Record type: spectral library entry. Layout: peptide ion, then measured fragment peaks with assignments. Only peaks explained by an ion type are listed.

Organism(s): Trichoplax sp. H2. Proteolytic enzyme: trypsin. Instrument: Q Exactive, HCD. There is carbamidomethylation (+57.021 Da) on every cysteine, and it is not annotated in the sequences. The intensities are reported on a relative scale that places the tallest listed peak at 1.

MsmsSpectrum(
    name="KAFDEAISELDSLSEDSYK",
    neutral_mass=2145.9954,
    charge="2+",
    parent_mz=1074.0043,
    moz=np.array([182.128,200.138,217.081,245.074,263.101,310.173,316.113,329.193,332.106,334.138,347.205,392.143,397.206,429.194,444.221,445.201,462.233,463.180,512.233,573.264,591.274,641.275,644.299,645.292,662.312,728.304,757.384,775.394,841.385,862.424,928.419,991.466,1043.445,1064.996,1104.555,1156.530,1219.582,1285.575,1306.618,1354.603,1372.602,1401.684,1419.699,1485.685,1556.732,1685.761,1750.786,1800.772,1947.854,2018.895]),
    intensity=np.array([0.033,0.073,0.036,0.068,0.038,0.153,0.147,0.102,0.031,0.043,0.140,0.036,0.358,0.041,0.041,0.030,0.362,0.177,0.229,0.083,0.157,0.126,0.105,0.078,0.299,0.345,0.038,0.540,0.082,0.094,0.381,0.146,0.249,0.342,0.119,0.191,0.176,0.235,0.072,0.034,1.000,0.030,0.146,0.323,0.210,0.132,0.040,0.068,0.092,0.107]),
    ion=["b2-18","b2","internal SE","internal DE","internal FD","y2","internal DEA","b3-18","internal SED","internal AFD","b3","internal FDE","y3","internal DEAI","b4-18","b4-17","b4","internal AFDE","y4","b5-18","b5","y5","b6-18","b6-17","b6","y6","b7-18","b7","y7","b8","y8","b9","y9","precursor-18^2","b10","y10","b11","y11","b12","y12-18","y12","b13-18","b13","y13","y14","y15","b16","y16","y17","y18"]
)
Estimated probability: 0.99

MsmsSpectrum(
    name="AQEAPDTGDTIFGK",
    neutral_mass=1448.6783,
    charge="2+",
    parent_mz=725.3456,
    moz=np.array([101.071,120.081,129.102,147.113,183.076,200.103,204.133,296.122,311.134,312.118,314.133,329.145,351.202,383.154,400.181,525.755,565.334,737.383,838.431,1050.508,1250.587]),
    intensity=np.array([0.114,0.461,0.284,0.174,0.654,1.000,0.108,0.186,0.095,0.259,0.185,0.509,0.177,0.132,0.101,0.142,0.108,0.077,0.183,0.798,0.160]),
    ion=["Q immonium","F immonium","y1-18","y1","b2-17","b2","y2","internal PDT-18","b3-18","b3-17","internal PDT","b3","y3","b4-17","b4","y10^2","y5","y7","y8","y10","y12"]
)
Estimated probability: 0.99